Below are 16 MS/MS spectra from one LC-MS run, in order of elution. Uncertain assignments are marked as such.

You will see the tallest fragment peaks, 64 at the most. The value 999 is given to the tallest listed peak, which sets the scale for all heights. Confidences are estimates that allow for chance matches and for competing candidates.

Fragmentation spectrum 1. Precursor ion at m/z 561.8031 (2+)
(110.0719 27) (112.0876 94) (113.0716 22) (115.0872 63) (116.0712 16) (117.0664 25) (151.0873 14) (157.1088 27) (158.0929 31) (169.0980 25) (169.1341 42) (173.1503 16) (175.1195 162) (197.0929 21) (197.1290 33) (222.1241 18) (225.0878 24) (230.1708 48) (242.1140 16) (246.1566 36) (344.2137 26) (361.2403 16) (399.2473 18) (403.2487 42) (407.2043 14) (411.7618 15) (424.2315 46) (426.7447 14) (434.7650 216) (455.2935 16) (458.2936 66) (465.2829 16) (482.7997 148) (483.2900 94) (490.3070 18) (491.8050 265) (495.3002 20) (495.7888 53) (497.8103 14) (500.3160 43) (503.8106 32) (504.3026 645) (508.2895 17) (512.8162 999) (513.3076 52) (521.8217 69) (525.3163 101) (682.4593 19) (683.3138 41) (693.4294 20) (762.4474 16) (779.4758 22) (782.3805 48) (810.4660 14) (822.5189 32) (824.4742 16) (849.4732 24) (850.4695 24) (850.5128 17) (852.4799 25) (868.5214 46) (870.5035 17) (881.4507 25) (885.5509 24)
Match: [+229.1629]-NRPLS[+79.9663]AR, 50%
Annotated peaks:
(110.0719 27) [?] (112.0876 94) [R-17 immonium] (113.0716 22) [?] (115.0872 63) [?] (116.0712 16) [?] (117.0664 25) [?] (151.0873 14) [?] (157.1088 27) [y1-18] (158.0929 31) [y1-17] (169.0980 25) [?] (169.1341 42) [?] (173.1503 16) [?] (175.1195 162) [y1] (197.0929 21) [?] (197.1290 33) [?] (222.1241 18) [?] (225.0878 24) [?] (230.1708 48) [whole tag] (242.1140 16) [?] (246.1566 36) [y2] (344.2137 26) [b1] (361.2403 16) [?] (399.2473 18) [?] (403.2487 42) [?] (407.2043 14) [?] (411.7618 15) [?] (424.2315 46) [?] (426.7447 14) [?] (434.7650 216) [?] (455.2935 16) [?] (458.2936 66) [?] (465.2829 16) [?] (482.7997 148) [?] (483.2900 94) [b2-17] (490.3070 18) [?] (491.8050 265) [?] (495.3002 20) [?] (495.7888 53) [?] (497.8103 14) [?] (500.3160 43) [b2] (503.8106 32) [?] (504.3026 645) [?] (508.2895 17) [?] (512.8162 999) [precursor-98(2+)] (513.3076 52) [?] (521.8217 69) [?] (525.3163 101) [y5-98] (682.4593 19) [?] (683.3138 41) [?] (693.4294 20) [b4-17] (762.4474 16) [?] (779.4758 22) [b5-98] (782.3805 48) [?] (810.4660 14) [?] (822.5189 32) [?] (824.4742 16) [?] (849.4732 24) [?] (850.4695 24) [?] (850.5128 17) [b6-98] (852.4799 25) [?] (868.5214 46) [?] (870.5035 17) [?] (881.4507 25) [?] (885.5509 24) [?]

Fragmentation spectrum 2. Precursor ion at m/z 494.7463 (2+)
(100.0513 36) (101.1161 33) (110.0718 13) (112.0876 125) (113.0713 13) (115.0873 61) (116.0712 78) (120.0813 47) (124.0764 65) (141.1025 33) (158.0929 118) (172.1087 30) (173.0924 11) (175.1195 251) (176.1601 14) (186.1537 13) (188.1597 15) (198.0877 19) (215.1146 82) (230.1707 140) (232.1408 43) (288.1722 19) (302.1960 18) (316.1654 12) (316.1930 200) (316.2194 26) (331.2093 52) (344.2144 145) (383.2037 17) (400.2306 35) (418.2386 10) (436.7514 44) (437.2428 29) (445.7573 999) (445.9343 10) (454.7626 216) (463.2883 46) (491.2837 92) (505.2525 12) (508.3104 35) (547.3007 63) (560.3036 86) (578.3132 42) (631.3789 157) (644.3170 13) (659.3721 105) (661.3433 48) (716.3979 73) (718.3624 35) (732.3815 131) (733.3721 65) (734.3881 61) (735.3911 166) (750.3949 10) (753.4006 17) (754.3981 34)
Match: no peptide assigned

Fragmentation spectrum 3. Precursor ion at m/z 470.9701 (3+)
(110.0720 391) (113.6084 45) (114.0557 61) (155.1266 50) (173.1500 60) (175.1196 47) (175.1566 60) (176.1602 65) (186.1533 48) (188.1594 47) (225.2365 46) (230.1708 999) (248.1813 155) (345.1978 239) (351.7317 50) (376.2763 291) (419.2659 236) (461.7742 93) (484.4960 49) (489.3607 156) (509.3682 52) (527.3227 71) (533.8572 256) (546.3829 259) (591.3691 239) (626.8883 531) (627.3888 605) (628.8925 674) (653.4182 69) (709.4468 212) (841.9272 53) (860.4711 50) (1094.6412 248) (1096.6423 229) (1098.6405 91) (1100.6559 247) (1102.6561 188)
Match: [+229.1629]-DNLPPRLK[+229.1629], 35%
Annotated peaks:
(110.0720 391) [?] (113.6084 45) [?] (114.0557 61) [?] (155.1266 50) [?] (173.1500 60) [?] (175.1196 47) [?] (175.1566 60) [?] (176.1602 65) [?] (186.1533 48) [?] (188.1594 47) [?] (225.2365 46) [?] (230.1708 999) [whole tag] (248.1813 155) [?] (345.1978 239) [b1] (351.7317 50) [?] (376.2763 291) [y1] (419.2659 236) [?] (461.7742 93) [b6(2+)] (484.4960 49) [?] (489.3607 156) [y2] (509.3682 52) [?] (527.3227 71) [?] (533.8572 256) [?] (546.3829 259) [?] (591.3691 239) [?] (626.8883 531) [?] (627.3888 605) [?] (628.8925 674) [?] (653.4182 69) [?] (709.4468 212) [?] (841.9272 53) [?] (860.4711 50) [?] (1094.6412 248) [?] (1096.6423 229) [?] (1098.6405 91) [?] (1100.6559 247) [?] (1102.6561 188) [?]

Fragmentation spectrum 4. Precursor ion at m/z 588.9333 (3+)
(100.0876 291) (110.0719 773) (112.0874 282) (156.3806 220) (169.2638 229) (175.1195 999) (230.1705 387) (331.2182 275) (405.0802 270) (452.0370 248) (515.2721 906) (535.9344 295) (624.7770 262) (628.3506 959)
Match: unassigned

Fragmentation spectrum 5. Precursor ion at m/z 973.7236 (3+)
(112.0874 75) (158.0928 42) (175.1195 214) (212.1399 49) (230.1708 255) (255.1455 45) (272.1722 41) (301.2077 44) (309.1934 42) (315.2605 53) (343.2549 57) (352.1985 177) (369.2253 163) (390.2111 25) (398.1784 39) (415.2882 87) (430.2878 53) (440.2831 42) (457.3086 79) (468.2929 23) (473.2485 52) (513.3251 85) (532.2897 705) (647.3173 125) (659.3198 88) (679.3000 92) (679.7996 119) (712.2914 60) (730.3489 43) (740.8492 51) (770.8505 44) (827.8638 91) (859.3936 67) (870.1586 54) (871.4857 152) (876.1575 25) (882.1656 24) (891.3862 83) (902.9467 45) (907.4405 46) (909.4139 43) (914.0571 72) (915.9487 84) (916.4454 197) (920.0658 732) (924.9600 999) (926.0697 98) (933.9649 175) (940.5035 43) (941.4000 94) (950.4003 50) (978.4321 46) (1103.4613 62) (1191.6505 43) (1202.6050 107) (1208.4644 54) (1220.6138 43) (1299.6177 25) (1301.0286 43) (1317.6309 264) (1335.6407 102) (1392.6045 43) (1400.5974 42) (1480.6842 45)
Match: unassigned

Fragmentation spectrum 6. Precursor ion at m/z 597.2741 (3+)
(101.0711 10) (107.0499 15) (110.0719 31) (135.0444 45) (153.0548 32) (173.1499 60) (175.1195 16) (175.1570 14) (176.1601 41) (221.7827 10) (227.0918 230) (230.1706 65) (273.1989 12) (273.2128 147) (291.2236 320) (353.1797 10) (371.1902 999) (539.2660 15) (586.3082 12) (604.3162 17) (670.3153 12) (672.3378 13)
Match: [+229.1629]-NYY[+79.9663]AANSC[+57.0215]PPPAR, 15% / [+229.1629]-NY[+79.9663]YAANSC[+57.0215]PPPAR, 15% / [+229.1629]-NYYAANS[+79.9663]C[+57.0215]PPPAR, 10%
The fragments leave the site open.
Annotated peaks, taking the likeliest candidate:
(101.0711 10) [?] (107.0499 15) [?] (110.0719 31) [?] (135.0444 45) [?] (153.0548 32) [?] (173.1499 60) [?] (175.1195 16) [y1] (175.1570 14) [?] (176.1601 41) [?] (221.7827 10) [?] (227.0918 230) [?] (230.1706 65) [whole tag] (273.1989 12) [?] (273.2128 147) [?] (291.2236 320) [?] (353.1797 10) [?] (371.1902 999) [?] (539.2660 15) [?] (586.3082 12) [?] (604.3162 17) [?] (670.3153 12) [?] (672.3378 13) [?]

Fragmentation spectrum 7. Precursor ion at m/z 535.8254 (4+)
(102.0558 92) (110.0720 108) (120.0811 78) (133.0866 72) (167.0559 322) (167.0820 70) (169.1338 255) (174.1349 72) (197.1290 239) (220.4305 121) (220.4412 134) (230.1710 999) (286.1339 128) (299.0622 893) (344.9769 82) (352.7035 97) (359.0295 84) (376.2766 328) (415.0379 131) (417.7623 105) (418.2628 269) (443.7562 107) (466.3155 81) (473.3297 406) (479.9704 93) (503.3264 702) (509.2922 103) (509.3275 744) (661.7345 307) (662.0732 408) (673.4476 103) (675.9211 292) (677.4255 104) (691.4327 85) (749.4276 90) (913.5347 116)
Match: no confident match

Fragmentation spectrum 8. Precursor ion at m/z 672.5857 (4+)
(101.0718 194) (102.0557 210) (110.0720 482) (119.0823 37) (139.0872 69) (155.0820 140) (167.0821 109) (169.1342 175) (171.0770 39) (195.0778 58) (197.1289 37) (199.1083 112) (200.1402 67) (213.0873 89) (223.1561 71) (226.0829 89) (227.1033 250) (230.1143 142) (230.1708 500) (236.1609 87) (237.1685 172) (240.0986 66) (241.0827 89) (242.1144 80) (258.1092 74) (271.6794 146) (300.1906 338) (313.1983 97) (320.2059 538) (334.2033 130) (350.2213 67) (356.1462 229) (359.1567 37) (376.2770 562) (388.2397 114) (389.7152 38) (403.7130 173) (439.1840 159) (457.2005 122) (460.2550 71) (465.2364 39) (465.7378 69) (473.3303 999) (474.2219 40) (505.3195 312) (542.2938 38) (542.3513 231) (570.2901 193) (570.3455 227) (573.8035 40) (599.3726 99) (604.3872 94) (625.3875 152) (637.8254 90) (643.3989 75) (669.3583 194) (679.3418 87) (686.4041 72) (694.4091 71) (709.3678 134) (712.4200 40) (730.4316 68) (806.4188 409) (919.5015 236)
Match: unassigned

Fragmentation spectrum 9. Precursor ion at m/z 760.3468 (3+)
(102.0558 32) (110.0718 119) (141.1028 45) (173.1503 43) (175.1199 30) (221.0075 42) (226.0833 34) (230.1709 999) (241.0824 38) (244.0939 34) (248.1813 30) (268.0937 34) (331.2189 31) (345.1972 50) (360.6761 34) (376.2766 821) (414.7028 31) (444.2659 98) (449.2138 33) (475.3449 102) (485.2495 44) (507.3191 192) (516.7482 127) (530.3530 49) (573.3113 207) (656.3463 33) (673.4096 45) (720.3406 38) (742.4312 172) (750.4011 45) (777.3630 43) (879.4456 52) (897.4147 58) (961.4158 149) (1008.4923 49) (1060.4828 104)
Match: no reliable match

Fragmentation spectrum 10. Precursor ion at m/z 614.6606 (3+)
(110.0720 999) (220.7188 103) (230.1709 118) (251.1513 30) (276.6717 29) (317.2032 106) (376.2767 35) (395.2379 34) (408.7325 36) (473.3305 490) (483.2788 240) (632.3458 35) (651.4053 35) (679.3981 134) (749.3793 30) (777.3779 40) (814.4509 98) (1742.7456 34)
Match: [+229.1629]-SPS[+79.9663]PVHLPEDPK[+229.1629] via the M+1 peak, 90%
Mods: a TMT 6/10/11-plex tag on the N-terminus, phosphorylation on S3 and a TMT 6/10/11-plex tag on K12
Formula: C74[13C]8H132N17[15N]2O26P
Matched intensity: 90%
Residues whose order the peaks leave open: P2-V5, H6-L7, P8-D10
Annotated peaks:
(110.0720 999) [H immonium] (220.7188 103) [?] (230.1709 118) [whole tag] (251.1513 30) [internal-HL] (276.6717 29) [?] (317.2032 106) [b1] (376.2767 35) [y1] (395.2379 34) [?] (408.7325 36) [b6-98(2+)] (473.3305 490) [y2] (483.2788 240) [b3-98] (632.3458 35) [?] (651.4053 35) [?] (679.3981 134) [b5-98] (749.3793 30) [a5] (777.3779 40) [b5] (814.4509 98) [y5] (1742.7456 34) [?]

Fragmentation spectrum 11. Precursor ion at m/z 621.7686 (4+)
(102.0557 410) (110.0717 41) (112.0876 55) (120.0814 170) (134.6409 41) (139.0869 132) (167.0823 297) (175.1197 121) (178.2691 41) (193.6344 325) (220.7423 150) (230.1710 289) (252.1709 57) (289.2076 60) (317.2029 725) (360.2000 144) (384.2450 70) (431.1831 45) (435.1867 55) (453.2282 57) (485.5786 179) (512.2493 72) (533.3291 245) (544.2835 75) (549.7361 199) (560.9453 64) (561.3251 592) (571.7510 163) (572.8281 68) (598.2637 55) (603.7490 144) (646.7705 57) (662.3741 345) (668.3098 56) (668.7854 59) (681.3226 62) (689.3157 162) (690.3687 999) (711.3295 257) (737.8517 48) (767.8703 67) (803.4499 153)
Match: no confident match

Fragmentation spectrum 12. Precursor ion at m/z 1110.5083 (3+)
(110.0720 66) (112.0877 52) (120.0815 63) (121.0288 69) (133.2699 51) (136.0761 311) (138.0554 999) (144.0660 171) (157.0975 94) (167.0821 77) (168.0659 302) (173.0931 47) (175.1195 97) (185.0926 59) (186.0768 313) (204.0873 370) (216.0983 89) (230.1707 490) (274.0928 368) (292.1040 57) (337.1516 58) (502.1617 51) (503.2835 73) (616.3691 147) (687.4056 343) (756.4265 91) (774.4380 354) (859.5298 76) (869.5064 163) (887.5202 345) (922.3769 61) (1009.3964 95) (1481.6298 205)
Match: [+229.1629]-WSLASLPSSGYGTNTPSSTVSSSC[+57.0215]SS[+79.9663]QER, 20% / [+229.1629]-WSLASLPSSGYGTNTPSSTVSSSC[+57.0215]S[+79.9663]SQER, 20% / [+229.1629]-WSLASLPSSGYGTNTPSSTVSSS[+79.9663]C[+57.0215]SSQER, 20% / [+229.1629]-WSLASLPSSGYGTNTPSSTVSS[+79.9663]SC[+57.0215]SSQER, 20%
The fragments leave the site open.
Annotated peaks, taking the likeliest candidate:
(110.0720 66) [?] (112.0877 52) [R-17 immonium] (120.0815 63) [?] (121.0288 69) [?] (133.2699 51) [?] (136.0761 311) [Y immonium] (138.0554 999) [?] (144.0660 171) [?] (157.0975 94) [?] (167.0821 77) [?] (168.0659 302) [?] (173.0931 47) [?] (175.1195 97) [y1] (185.0926 59) [?] (186.0768 313) [?] (204.0873 370) [?] (216.0983 89) [?] (230.1707 490) [whole tag] (274.0928 368) [?] (292.1040 57) [?] (337.1516 58) [?] (502.1617 51) [y8-17(2+)] (503.2835 73) [b2] (616.3691 147) [b3] (687.4056 343) [b4] (756.4265 91) [b5-18] (774.4380 354) [b5] (859.5298 76) [a6] (869.5064 163) [b6-18] (887.5202 345) [b6] (922.3769 61) [y8-98] (1009.3964 95) [y9-98] (1481.6298 205) [?]

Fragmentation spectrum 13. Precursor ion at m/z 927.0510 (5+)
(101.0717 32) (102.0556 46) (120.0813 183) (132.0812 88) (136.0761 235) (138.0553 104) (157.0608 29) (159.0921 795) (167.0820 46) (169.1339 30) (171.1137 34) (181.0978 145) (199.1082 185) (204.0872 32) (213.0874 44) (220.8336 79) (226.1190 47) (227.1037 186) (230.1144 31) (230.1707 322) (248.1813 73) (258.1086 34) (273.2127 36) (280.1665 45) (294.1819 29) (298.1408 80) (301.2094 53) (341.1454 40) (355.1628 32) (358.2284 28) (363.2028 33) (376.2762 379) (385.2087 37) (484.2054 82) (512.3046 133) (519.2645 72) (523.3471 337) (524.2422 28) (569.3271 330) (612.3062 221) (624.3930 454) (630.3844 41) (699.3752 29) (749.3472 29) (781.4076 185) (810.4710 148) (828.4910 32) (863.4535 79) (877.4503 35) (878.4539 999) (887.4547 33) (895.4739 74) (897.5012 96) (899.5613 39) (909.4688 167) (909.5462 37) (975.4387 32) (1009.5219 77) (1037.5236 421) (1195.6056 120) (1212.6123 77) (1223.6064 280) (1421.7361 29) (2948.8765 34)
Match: unidentified

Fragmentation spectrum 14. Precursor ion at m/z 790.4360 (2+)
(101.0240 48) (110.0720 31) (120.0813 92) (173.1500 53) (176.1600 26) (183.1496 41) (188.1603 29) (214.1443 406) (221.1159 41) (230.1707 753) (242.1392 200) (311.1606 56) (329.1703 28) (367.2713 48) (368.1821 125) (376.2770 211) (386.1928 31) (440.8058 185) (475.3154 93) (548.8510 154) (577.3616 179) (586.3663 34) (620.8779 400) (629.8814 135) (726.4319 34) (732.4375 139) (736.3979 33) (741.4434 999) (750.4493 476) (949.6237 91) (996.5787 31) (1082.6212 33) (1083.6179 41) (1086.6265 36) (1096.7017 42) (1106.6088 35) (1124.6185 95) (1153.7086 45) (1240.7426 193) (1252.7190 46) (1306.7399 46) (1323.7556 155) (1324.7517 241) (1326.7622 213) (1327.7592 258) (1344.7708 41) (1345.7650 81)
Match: no confident match

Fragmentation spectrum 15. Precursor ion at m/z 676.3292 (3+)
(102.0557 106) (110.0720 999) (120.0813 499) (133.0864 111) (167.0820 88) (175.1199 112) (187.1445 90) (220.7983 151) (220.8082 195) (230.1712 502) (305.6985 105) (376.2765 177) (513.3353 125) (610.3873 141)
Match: no confident match

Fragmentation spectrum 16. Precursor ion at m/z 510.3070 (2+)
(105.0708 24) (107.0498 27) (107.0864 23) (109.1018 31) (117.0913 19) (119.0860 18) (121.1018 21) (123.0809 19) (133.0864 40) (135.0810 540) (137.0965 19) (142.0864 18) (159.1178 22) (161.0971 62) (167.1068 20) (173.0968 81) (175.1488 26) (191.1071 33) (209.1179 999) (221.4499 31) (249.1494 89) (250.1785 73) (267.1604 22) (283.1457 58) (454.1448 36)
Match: unassigned

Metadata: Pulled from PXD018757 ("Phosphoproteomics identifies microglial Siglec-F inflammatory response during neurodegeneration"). The sample under study is from Mus musculus. Proteins were digested with trypsin. The technique used to fragment the peptides was HCD.